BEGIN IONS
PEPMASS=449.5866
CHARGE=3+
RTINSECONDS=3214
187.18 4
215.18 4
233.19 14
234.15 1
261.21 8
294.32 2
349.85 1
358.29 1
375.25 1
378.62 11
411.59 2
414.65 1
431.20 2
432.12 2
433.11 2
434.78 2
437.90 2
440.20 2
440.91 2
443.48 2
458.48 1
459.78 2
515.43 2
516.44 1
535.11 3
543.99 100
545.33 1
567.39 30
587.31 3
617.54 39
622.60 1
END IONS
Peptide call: LFGNSLKPDSLR, near certain
Calculated mass: 1345.7354 Da | Mass error: +1.9 ppm | Matched intensity: 66% | Backbone bonds with an ion: 3 of 11 | Species: Homo sapiens | Measured neutral mass: 1345.738 Da
Peak labels: 233.19 [a2] | 261.21 [b2] | 543.99 [y10²⁺] | 587.31 [y5] | 617.54 [y11²⁺]

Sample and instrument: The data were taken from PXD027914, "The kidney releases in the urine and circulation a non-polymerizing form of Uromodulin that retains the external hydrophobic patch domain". The sample is from Homo sapiens. Experimental condition: method: Orbitrap Fusion Lumos, trypsin digest, CID. The digesting enzyme was trypsin. Fragmentation: CID. Low-resolution MS/MS; allow 0.5 m/z on fragment masses.